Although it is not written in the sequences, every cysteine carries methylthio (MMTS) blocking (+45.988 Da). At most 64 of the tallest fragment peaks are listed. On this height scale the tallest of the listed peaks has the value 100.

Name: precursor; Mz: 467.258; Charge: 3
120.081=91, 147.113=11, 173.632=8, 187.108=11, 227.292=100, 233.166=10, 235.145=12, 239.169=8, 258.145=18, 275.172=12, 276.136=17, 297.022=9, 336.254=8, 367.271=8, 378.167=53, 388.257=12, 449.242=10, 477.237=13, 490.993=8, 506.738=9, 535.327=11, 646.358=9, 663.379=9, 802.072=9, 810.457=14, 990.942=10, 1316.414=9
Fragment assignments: 120.081 = imm(F), 147.113 = y1, 235.145 = a2, 258.145 = y2-NH3, 275.172 = y2, 276.136 = int. FQ, 378.167 = b3, 388.257 = y3, 449.242 = a4, 477.237 = b4, 535.327 = y4, 646.358 = y5-NH3, 663.379 = y5, 810.457 = y6
ID: VYDVIFQFIQK
Confidence: 99%
Alternatives: none
Mods: none | Elemental formula: C69H102N14O17 | Explained intensity: 59% | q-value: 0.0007 | From protein: MLP-like protein 328 (MLP328, Q9ZVF3) | Order taken from the database: V1-D3

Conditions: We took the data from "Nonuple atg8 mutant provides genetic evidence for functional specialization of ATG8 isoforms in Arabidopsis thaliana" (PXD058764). Species sampled: Arabidopsis thaliana. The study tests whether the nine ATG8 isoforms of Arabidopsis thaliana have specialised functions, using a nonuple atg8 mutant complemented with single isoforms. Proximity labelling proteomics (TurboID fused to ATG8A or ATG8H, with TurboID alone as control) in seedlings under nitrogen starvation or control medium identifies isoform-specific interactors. The sample: strain: Col-0; material: seedlings, 7-day-old; extract: streptavidin pull-down of biotinylated proteins, on-bead trypsin digest. The peptides come from proteins digested with trypsin. Mass spectrometer Orbitrap Exploris 480, fragmentation HCD.